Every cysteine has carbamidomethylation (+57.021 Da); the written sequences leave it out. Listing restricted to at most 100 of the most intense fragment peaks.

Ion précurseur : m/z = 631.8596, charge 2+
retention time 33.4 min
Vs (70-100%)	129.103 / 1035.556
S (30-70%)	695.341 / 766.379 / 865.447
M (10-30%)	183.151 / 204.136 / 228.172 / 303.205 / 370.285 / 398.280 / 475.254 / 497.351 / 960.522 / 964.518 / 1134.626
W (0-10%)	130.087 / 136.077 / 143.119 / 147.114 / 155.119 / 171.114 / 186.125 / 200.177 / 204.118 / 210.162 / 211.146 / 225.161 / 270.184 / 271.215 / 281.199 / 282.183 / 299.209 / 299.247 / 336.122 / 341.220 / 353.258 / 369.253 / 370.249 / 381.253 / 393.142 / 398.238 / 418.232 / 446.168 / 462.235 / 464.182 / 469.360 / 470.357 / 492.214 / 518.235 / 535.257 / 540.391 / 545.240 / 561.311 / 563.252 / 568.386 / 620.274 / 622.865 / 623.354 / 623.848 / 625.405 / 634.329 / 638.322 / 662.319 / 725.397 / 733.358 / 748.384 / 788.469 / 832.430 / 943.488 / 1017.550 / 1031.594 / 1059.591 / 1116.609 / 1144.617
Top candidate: KVAVVAGYGDVGK
How sure: 99%
Molecular formula: C57H95N15O17
Theoretical neutral mass: 1261.7030 Da
Precursor mass error: +1.3 ppm
Matched intensity: 86%
Cleavages seen: 12 of 12
Observed mass: 1261.705 Da
Order not fixed by the main ion series: none
Peak annotations: 129.103 -> y(1)-H2O, 1035.556 -> y(11), 865.447 -> y(9), 766.379 -> y(8), 695.341 -> y(7), 303.205 -> y(3), 1134.626 -> y(12), 964.518 -> y(10), 204.136 -> y(2), 398.280 -> b(4), 960.522 -> b(10), 475.254 -> y(5), 228.172 -> b(2), 370.285 -> a(4), 497.351 -> b(5), 299.209 -> b(3), 638.322 -> y(6), 270.184 -> VAV internal, 1059.591 -> b(11), 568.386 -> b(6), 210.162 -> b(2)-H2O, 147.114 -> y(1), 200.177 -> a(2), 282.183 -> b(3)-NH3, 211.146 -> b(2)-NH3, 171.114 -> VA internal, 623.354 -> p-NH3++, 186.125 -> y(2)-H2O, 381.253 -> b(4)-NH3, 341.220 -> AVVA internal, 281.199 -> b(3)-H2O, 788.469 -> b(8), 1116.609 -> b(12), 271.215 -> a(3), 393.142 -> GYGD internal, 130.087 -> y(1)-NH3, 540.391 -> a(6), 418.232 -> y(4), 336.122 -> YGD internal, 143.119 -> VA-CO internal, 369.253 -> VAVV internal, 625.405 -> b(7), 1031.594 -> a(11), 136.077 -> imm(Y), 943.488 -> b(10)-NH3, 1017.550 -> y(11)-H2O

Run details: The sample originates from Homo sapiens. Fragmented using HCD.